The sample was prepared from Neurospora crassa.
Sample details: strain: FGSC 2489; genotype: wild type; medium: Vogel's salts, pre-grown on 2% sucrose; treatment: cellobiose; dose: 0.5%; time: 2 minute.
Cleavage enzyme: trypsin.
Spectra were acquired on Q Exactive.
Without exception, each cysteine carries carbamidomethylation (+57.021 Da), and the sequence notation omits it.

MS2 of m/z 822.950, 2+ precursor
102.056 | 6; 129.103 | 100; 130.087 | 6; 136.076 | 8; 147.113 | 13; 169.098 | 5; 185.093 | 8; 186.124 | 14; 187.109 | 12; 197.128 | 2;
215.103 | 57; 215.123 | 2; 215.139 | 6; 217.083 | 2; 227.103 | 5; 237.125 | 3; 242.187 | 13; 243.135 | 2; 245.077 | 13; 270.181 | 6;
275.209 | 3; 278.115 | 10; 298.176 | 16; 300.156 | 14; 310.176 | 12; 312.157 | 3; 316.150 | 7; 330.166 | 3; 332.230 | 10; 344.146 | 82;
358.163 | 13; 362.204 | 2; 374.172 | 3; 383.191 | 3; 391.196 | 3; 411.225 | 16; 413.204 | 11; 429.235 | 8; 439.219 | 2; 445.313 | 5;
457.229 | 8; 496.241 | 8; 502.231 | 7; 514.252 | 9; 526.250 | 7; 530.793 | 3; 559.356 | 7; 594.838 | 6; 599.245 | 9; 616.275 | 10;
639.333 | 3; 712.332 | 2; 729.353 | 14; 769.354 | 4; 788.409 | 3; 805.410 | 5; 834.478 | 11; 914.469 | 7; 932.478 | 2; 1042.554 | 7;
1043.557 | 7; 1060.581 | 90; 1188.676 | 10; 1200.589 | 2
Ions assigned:
mz,ion
147.113,y1 +K
275.209,y2 +K
332.230,y3 +G
445.313,y4 +I
559.356,y5 +N
834.478,y7 +FQ
1060.581,y9 +PE
530.793,y9 2+
1188.676,y10 +K
594.838,y10 2+
215.103,b2 +VD
344.146,b3 +E
457.229,b4 +L
1200.589,b10
129.103,y1-H2O
130.087,y1-NH3
1043.557,y9-NH3
439.219,b4-H2O
187.109,a2
316.150,a3
429.235,a4
186.124,int(GK)
215.139,int(EL-CO)
217.083,int(DE-CO)
227.103,int(PE)
242.187,int(LK)
243.135,int(EL)
245.077,int(DE)
358.163,int(DEL)
374.172,int(PEF)
502.231,int(PEFQ)
616.275,int(PEFQN)
729.353,int(PEFQNI)
102.056,imm E
Candidate: VDELKPEFQNIGKK
Est. probability: 99%
Modifications: none
Matched intensity: 74%
Cleavages seen: 10 of 13
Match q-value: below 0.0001
Protein match: Small ribosomal subunit protein RACK1 (cpc-2, Q01369)
Taxon: Neurospora crassa
Observed mass: 1643.885 Da